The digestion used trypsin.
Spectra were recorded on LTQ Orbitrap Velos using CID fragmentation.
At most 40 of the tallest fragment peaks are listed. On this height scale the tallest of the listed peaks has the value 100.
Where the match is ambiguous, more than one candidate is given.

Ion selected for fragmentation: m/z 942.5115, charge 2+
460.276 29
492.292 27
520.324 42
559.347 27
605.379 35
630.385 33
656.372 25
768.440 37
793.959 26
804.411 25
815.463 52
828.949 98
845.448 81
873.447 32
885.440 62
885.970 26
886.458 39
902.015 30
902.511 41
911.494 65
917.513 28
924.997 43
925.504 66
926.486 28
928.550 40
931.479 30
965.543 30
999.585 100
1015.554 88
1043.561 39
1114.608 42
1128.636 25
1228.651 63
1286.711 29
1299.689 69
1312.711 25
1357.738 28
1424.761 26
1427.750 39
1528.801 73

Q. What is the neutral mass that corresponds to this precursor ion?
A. Neutral mass: 1883.008 Da; formula: (m/z − 1.00728) × 2.

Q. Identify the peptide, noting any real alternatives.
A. INKTQANDALNAAVEAIK [0.99]

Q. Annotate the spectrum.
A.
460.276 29 y4
492.292 27 unknown
520.324 42 unknown
559.347 27 y5
605.379 35 unknown
630.385 33 y6
656.372 25 b6
768.440 37 unknown
793.959 26 unknown
804.411 25 b16-NH3++
815.463 52 y8
828.949 98 y16++
845.448 81 unknown
873.447 32 unknown
885.440 62 b8
885.970 26 y17++
886.458 39 unknown
902.015 30 unknown
902.511 41 unknown
911.494 65 unknown
917.513 28 unknown
924.997 43 unknown
925.504 66 unknown
926.486 28 unknown
928.550 40 y9
931.479 30 unknown
965.543 30 unknown
999.585 100 y10
1015.554 88 unknown
1043.561 39 unknown
1114.608 42 y11
1128.636 25 unknown
1228.651 63 y12
1286.711 29 unknown
1299.689 69 y13
1312.711 25 unknown
1357.738 28 unknown
1424.761 26 b14
1427.750 39 y14
1528.801 73 y15

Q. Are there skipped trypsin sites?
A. 1, located after K3.